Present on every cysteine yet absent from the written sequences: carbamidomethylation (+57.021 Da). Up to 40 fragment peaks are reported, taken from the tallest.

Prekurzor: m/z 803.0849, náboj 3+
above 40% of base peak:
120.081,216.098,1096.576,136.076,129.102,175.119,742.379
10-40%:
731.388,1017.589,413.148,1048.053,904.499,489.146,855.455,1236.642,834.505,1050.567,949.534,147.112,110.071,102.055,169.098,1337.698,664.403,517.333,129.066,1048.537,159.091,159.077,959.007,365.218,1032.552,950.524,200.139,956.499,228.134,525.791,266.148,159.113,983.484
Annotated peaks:
imm. E 102.06
imm. F 120.08
y1-H2O 129.10
y1 147.11
internal TG 159.08
internal PA 169.10
b2 216.10
internal PPA 266.15
internal PPAV 365.22
y4 517.33
y9++ 525.79
y5 664.40
y20+++ 731.39
y7 834.51
y8 949.53
y19++ 1048.05
y9 1050.57
y20++ 1096.58
y11 1236.64
y12 1337.70
Peptide: TNPPAVTFELTGETDGIFKIEK (probable, 90%)
Chemical formula: C109H171N25O36
Calculated monoisotopic mass: 2406.2319 Da
Intensity explained: 56%
Bond coverage: 10 of 21
Stretches of unproven order: T1-N2, P4-L10, G12-E13, G16-I17, K19-E21

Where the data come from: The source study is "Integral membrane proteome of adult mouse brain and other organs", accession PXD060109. The sample analysed here came from Mus musculus. Sample details: genotype: wild type; material: intestine; extract: integral membrane fraction (carbonate-extracted); time: adult. Protein digestion was performed with trypsin.